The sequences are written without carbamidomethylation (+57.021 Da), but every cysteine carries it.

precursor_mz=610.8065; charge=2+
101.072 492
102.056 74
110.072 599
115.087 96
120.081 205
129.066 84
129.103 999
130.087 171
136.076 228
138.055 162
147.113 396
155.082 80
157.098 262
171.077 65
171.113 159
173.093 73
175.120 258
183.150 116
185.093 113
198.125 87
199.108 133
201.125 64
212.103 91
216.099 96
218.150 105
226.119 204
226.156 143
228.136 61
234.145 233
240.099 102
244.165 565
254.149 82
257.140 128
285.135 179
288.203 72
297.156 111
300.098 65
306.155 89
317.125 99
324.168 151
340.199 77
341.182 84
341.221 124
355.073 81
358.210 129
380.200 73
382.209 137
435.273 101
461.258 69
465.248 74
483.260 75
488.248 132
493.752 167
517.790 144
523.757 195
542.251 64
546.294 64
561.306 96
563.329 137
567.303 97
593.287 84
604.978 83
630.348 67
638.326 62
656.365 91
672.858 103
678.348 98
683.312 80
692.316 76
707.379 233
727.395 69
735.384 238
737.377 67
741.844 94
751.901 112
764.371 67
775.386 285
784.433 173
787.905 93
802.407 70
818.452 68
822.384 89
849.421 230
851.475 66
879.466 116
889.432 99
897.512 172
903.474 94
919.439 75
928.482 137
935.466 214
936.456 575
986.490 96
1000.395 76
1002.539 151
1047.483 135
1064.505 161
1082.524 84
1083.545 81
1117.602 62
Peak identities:
imm(Q): 101.072
imm(F): 120.081
a2+: 129.103
b2+: 157.098
y1+: 175.120
y2+: 288.203
y3+: 435.273
y9-H2O++: 523.757
y4-NH3+: 546.294
y4+: 563.329
y5+: 678.348
y6+: 735.384
y7+: 849.421
y8-NH3+: 919.439
y8+: 936.456
y9-NH3+: 1047.483
y9+: 1064.505
Proposed peptides: {"GVQSNGDQFLR": "very high"}
Molecular formula: C51H81N17O18; Mass error: +3.2 ppm; Matched intensity: 29%; Bonds covered: 9 of 10; Precursor neutral mass: 1219.598 Da; Order taken from the database: G1-V2

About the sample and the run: The enzyme used for digestion was trypsin. Which fragmentation method? HCD.